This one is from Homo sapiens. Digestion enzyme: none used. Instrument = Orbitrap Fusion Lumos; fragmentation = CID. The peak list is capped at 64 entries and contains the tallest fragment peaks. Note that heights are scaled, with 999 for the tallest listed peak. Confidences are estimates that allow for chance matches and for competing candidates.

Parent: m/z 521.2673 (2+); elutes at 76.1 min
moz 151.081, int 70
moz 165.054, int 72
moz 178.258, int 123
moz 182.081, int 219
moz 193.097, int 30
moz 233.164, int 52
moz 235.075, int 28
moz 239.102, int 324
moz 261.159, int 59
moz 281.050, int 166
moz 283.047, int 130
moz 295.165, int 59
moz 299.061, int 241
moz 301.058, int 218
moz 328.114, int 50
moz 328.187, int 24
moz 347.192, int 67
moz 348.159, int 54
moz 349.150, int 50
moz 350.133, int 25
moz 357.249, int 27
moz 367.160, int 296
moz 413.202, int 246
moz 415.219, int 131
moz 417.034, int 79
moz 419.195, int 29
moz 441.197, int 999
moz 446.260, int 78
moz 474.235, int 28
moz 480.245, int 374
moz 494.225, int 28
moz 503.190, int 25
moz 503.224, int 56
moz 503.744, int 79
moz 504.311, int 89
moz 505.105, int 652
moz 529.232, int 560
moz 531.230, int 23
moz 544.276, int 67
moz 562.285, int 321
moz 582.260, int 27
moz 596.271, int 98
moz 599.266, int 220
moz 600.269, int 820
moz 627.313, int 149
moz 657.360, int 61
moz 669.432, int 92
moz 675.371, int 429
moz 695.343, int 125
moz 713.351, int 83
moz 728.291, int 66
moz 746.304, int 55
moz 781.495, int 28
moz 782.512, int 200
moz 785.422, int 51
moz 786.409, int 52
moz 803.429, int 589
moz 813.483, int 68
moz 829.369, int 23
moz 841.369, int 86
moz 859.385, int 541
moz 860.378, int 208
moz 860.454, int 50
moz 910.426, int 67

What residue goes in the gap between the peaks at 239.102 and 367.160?
Subtraction gives 128.058, which matches the residue mass of glutamine (Q) (128.059).

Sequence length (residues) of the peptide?
The peptide has 9 residues.

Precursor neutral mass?
(m/z − 1.00728) × 2 = 1040.520 Da.

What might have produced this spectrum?
VLDSFLQGY
Match probability: 0.85

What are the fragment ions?
| m/z | ion |
|---|---|
| 182.081 | y1 |
| 239.102 | y2 |
| 367.160 | y3 |
| 480.245 | y4 |
| 627.313 | y5 |
| 829.369 | y7 |
| 328.187 | b3 |
| 415.219 | b4 |
| 562.285 | b5 |
| 675.371 | b6 |
| 803.429 | b7 |
| 860.454 | b8 |
| 349.150 | y3-H2O |
| 350.133 | y3-NH3 |
| 544.276 | b5-H2O |
| 657.360 | b6-H2O |
| 785.422 | b7-H2O |
| 786.409 | b7-NH3 |

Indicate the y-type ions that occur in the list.
y1, y2, y3, y4, y5 and y7.